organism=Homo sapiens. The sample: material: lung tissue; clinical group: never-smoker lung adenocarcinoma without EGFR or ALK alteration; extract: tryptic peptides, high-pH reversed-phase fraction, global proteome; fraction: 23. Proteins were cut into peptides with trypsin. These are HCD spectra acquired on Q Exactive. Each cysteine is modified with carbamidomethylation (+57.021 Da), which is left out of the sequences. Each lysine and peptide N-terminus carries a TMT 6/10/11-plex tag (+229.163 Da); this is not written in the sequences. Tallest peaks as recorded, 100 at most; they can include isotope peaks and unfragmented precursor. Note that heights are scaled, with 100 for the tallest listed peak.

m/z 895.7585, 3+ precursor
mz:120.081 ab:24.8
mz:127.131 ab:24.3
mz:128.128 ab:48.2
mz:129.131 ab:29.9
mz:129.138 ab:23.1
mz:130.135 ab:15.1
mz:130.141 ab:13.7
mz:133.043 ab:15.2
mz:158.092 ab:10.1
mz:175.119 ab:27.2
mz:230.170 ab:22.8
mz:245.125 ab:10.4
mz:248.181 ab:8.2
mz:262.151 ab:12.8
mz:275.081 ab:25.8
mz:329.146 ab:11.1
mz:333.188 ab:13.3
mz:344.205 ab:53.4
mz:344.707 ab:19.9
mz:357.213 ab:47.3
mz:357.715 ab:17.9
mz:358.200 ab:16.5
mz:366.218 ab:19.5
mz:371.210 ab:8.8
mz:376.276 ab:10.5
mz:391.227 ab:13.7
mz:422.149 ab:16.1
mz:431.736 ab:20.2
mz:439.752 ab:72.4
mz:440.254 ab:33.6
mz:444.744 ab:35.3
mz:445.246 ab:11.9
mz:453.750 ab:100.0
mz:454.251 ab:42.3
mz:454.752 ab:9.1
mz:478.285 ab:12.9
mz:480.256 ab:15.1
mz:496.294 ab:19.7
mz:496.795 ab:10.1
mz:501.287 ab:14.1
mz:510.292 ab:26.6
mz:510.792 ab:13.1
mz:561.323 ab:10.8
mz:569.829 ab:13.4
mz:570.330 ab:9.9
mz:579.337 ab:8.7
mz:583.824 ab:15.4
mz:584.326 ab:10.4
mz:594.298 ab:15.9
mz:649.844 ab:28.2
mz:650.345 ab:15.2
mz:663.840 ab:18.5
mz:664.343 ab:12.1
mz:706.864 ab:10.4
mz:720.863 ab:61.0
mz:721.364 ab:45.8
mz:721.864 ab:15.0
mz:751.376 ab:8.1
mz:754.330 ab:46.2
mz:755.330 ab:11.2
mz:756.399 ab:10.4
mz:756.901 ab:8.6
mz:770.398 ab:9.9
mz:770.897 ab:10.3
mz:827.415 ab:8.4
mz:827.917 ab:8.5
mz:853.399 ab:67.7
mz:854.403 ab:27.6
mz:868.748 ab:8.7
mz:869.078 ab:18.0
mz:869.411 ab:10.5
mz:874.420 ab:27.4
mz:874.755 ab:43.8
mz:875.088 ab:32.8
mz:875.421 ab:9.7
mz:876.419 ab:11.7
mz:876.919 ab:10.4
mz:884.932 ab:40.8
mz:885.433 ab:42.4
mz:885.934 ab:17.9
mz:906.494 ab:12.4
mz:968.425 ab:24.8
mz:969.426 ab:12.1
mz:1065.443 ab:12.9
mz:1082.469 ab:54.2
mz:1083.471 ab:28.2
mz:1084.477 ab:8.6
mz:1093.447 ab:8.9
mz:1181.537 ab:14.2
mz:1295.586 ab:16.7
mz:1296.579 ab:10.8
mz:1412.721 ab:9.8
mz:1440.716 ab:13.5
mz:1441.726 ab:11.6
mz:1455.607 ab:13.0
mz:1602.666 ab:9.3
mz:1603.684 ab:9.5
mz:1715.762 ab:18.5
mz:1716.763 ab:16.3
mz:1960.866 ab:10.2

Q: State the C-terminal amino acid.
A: Arginine (R).

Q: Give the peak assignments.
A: 175.12 = y1; 262.15 = y2; 333.19 = y3; 480.26 = y4; 594.30 = y5; 754.33 = y6; 853.40 = y7; 968.43 = y8; 1082.47 = y9; 1181.54 = y10; 1295.59 = y11; 1455.61 = y12; 1602.67 = y13; 1715.76 = y14; 478.29 = b2; 579.34 = b3; 158.09 = y1-17; 245.13 = y2-17; 1065.44 = y9-17; 561.32 = b3-18; 906.49 = b6-64; 1440.72 = b10-64; 874.42 = precursor-64^3; 329.15 = internal VND; 422.15 = internal FCN; 120.08 = imm F; 133.04 = imm C(cam); 230.17 = whole tag; 127.13 = reporter ion; 128.13 = reporter ion; 129.13 = reporter ion; 129.14 = reporter ion; 130.14 = reporter ion; 130.14 = reporter ion; 755.33 = y6+i; 854.40 = y7+i; 874.76 = precursor-64^3+i; 875.09 = precursor-64^3+2i; 875.42 = precursor-64^3+3i; 969.43 = y8+i; 1083.47 = y9+i; 1084.48 = y9+2i; 1296.58 = y11+i; 1441.73 = b10-64+i; 1716.76 = y14+i

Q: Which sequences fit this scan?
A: FTTM[Oxidation]PFLFCNVNDVCNFASR - probable

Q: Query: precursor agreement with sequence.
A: From the calculated m/z, 895.7536, an error of +5.5 ppm follows.

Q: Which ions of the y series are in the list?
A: y1, y2, y3, y4, y5, y6, y7, y8, y9, y10, y11, y12, y13 and y14.

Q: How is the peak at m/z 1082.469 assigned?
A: For m/z 1082.469, the assignment is y9: the last 9 residues (NDVCNFASR), charge 1+.